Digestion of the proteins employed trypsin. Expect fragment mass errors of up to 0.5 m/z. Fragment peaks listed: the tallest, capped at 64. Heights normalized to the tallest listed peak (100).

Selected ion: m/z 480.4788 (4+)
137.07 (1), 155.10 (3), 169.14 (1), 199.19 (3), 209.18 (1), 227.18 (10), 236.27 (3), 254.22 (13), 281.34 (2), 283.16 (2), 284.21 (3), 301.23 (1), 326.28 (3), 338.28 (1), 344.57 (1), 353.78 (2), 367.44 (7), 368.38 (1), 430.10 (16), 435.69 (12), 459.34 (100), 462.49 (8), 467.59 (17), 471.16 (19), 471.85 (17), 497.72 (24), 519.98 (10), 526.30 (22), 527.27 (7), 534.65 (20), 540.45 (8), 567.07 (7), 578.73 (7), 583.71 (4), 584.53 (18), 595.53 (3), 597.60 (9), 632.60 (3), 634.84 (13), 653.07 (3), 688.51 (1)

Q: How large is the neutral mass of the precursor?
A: Mass (neutral) 1917.886 Da, computed as (m/z − 1.00728) × 4.

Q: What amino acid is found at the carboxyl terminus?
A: Arginine, symbol R.

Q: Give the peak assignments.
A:
mz,ion
519.98,y9++
584.53,y10++ +E
653.07,y11++ +H
435.69,y11+++
459.34,y12+++ +A
497.72,y13+++ +D
540.45,y14+++ +Q
578.73,y15+++ +D
284.21,b3-NH3
526.30,b5-H2O
527.27,b5-H2O iso1

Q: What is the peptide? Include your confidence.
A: QGDQDAHEAIR(+10.01)PSSTMR(+10.01)
Estimated probability: 0.99

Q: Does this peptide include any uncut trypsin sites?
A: Count: 0.